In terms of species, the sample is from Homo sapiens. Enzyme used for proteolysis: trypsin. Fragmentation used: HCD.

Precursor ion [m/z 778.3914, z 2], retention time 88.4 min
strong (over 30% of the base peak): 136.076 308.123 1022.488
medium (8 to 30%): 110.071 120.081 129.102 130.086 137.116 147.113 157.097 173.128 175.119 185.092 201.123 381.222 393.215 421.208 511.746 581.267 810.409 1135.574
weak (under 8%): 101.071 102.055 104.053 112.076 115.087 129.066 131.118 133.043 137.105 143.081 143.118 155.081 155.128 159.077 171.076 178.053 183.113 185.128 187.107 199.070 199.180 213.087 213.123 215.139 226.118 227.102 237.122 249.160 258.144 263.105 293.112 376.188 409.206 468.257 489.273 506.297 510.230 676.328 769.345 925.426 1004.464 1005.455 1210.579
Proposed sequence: SGYLLPDTKAYGDR
Est. probability: 0.99
Theoretical neutral mass: 1554.7678 Da
Mass error: +0.3 ppm
Share of listed intensity explained: 59%
Backbone bonds with an ion: 7 of 13
Source protein: Endoplasmin (HSP90B1, P14625)
Protein positions: 725-738
Measured neutral mass: 1554.768 Da
Peak annotations: Imm-Y = 136.076, y1 = 175.119, internal-PD-28 = 185.092, internal-PD = 213.087, b3 = 308.123, a4 = 393.215, b4 = 421.208, y4 = 510.230, y9^2 = 511.746, y5 = 581.267, internal-PDTKAY = 676.328, y7 = 810.409, y9-17 = 1005.455, y9 = 1022.488, y10 = 1135.574